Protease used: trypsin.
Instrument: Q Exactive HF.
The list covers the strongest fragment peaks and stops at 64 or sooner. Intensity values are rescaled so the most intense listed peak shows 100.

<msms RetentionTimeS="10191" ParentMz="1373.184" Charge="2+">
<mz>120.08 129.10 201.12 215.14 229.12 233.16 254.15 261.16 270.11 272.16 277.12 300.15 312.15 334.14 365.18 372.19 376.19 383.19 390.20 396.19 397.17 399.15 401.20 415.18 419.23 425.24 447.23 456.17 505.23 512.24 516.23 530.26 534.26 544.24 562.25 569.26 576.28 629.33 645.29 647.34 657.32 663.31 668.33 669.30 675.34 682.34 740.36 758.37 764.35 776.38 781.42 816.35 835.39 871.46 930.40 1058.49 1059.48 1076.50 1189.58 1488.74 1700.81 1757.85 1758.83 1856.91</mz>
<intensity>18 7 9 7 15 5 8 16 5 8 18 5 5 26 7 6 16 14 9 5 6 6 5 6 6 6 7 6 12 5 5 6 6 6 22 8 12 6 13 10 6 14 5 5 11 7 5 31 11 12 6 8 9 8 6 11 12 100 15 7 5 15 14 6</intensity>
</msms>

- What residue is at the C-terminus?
  That is lysine (K).

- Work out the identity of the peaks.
  120.08,F immonium
129.10,y1-H2O
201.12,a2
215.14,int(IT)
229.12,b2
254.15,int(VGP)
261.16,y2
270.11,int(GPD)
272.16,int(GIT)
277.12,int(FE)
300.15,int(EGI)
334.14,int(FEG)
372.19,y3-H2O
376.19,b3
390.20,y3
399.15,int(PDGE)
401.20,int(EGIT)
415.18,int(DGEI)
447.23,int(LFEG)
505.23,b4
512.24,int(PDGEI)
534.26,a5
544.24,b5-H2O
562.25,b5
576.28,y4
647.34,a6
657.32,b6-H2O
663.31,y5
675.34,b6
758.37,b7-H2O
764.35,y6
776.38,b7
835.39,y7
871.46,b8-H2O
1058.49,y10-H2O
1059.48,y10-NH3
1076.50,y10
1189.58,y11
1488.74,y14
1700.81,y16
1757.85,y17
1856.91,y18

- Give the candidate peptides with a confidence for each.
  1) DLFEGITIVGPDGEILPGSATSWENK [firm]

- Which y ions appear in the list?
  y2, y3, y4, y5, y6, y7, y10, y11, y14, y16, y17 and y18.

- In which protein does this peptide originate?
  Periplasmic oligopeptide-binding protein OppA (oppA, B4EXB0, Proteus mirabilis), residues 69 to 94.

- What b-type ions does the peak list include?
  b2, b3, b4, b5, b6 and b7.